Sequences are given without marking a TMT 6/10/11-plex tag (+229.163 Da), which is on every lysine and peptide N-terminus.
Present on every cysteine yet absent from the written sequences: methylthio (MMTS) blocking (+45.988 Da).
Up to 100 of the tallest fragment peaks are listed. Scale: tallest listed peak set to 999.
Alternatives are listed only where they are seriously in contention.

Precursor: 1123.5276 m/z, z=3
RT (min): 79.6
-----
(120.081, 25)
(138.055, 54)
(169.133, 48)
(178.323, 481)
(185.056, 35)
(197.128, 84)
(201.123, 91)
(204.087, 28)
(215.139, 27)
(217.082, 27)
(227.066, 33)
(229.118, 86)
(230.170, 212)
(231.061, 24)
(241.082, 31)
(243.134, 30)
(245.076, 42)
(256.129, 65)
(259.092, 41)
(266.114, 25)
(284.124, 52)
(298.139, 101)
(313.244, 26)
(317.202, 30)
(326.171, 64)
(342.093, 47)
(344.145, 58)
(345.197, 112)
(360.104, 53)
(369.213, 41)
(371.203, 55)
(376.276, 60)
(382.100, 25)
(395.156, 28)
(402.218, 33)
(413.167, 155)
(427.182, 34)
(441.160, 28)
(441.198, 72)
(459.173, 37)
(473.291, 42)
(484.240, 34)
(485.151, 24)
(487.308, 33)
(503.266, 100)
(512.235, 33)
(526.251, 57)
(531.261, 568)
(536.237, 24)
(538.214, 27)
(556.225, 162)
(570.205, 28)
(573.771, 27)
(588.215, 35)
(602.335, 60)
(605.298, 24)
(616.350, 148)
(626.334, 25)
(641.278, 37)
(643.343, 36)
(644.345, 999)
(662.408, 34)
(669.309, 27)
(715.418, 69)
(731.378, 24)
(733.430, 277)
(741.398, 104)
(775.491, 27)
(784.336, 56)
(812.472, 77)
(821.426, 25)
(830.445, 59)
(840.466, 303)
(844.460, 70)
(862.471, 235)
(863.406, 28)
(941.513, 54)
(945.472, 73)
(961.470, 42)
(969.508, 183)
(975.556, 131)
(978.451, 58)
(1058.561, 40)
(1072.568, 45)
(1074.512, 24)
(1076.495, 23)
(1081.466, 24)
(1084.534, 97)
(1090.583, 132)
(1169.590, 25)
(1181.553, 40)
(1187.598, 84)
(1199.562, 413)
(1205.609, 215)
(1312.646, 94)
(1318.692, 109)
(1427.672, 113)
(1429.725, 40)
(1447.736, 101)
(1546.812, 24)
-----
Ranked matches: {"DGELPVEDDIDLS[Phospho]DVELDDLEKDEL": "99%"}
Explained intensity: 73%
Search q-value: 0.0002
Source protein: Protein disulfide-isomerase A6 (Pdia6, Q922R8)
Protein's organism: Mus musculus
Order not shown by the fragments: L12-D14, K22-L25
Peak identities: [(169.133, "internal-PV-28"), (197.128, "internal-PV"), (201.123, "internal-VE-28"), (217.082, "internal-ED-28"), (227.066, "internal-ED-18"), (229.118, "internal-VE"), (230.170, "cleaved tag"), (231.061, "internal-DD"), (243.134, "y2-18"), (245.076, "internal-ED"), (317.202, "a1"), (326.171, "internal-PVE"), (342.093, "internal-EDD-18"), (344.145, "internal-VED"), (345.197, "b1"), (360.104, "internal-EDD"), (382.100, "internal-S[Phospho]DV"), (402.218, "b2"), (441.198, "internal-PVED"), (459.173, "internal-VEDD"), (473.291, "internal-KD"), (487.308, "internal-EK"), (503.266, "a3"), (531.261, "b3"), (556.225, "internal-PVEDD"), (602.335, "internal-EKD"), (616.350, "a4"), (626.334, "b4-18"), (644.345, "b4"), (669.309, "internal-PVEDDI"), (715.418, "y4-18"), (731.378, "internal-EKDE"), (733.430, "y4"), (741.398, "b5"), (812.472, "a6"), (840.466, "b6"), (844.460, "y5-18"), (862.471, "y5"), (941.513, "a7"), (969.508, "b7"), (975.556, "y6"), (1072.568, "y7-18"), (1084.534, "b8"), (1090.583, "y7"), (1181.553, "b9-18"), (1187.598, "y8-18"), (1199.562, "b9"), (1205.609, "y8"), (1312.646, "b10"), (1318.692, "y9"), (1427.672, "b11"), (1429.725, "y10-18"), (1447.736, "y10"), (1546.812, "y11")]

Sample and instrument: This one is from Mus musculus. The sample: strain: C57BL/6J; material: quadriceps muscle; extract: TiO2 phosphopeptide enrichment (acetyl-lysine flow-through); sex: male; mixed groups: young, aged, aged + Corylin, pooled reference. Enzyme used for proteolysis: trypsin. The spectra were recorded on Orbitrap Fusion Lumos.